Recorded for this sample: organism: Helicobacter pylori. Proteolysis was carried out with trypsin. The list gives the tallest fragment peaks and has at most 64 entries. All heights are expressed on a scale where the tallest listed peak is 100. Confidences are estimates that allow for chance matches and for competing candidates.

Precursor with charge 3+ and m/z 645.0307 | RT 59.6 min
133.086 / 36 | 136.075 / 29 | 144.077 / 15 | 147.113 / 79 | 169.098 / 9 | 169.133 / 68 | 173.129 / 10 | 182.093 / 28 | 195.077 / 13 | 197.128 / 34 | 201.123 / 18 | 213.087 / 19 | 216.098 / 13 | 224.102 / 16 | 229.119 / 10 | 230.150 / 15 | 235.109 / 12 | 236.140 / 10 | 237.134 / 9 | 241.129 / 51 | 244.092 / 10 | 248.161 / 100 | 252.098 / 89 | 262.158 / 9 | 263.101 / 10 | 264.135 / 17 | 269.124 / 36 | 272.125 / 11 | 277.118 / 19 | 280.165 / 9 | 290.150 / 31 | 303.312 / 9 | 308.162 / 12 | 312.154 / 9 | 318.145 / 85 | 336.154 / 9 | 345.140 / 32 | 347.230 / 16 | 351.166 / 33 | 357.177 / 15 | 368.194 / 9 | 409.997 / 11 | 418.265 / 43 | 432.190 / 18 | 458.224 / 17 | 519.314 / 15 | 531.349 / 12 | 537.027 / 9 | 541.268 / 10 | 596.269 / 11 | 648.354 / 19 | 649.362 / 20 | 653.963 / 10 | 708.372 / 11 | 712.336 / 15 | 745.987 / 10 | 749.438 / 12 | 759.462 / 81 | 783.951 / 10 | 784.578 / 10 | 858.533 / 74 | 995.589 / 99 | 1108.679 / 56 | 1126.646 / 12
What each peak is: 248.161 y2; 995.589 y9; 252.098 b2-NH3; 759.462 y7; 147.113 y1; 858.533 y8; 169.133 internal PV-CO; 1108.679 y10; 241.129 a2; 418.265 y4; 269.124 b2; 197.128 internal PV; 351.166 b3-NH3; 345.140 internal TNE; 201.123 y4-NH3++; 458.224 internal TNEL; 347.230 y3; 357.177 internal NEL; 230.150 y2-H2O; 712.336 b6; 144.077 a1; 216.098 internal TN; 531.349 y5; 229.119 internal DL; 244.092 internal NE; 237.134 internal HV; 368.194 b3
Candidate sequences:
- [Carbamidomethyl]-NPVTNELIHVDLLAVTK, 60%
Measured neutral mass: 1932.070 Da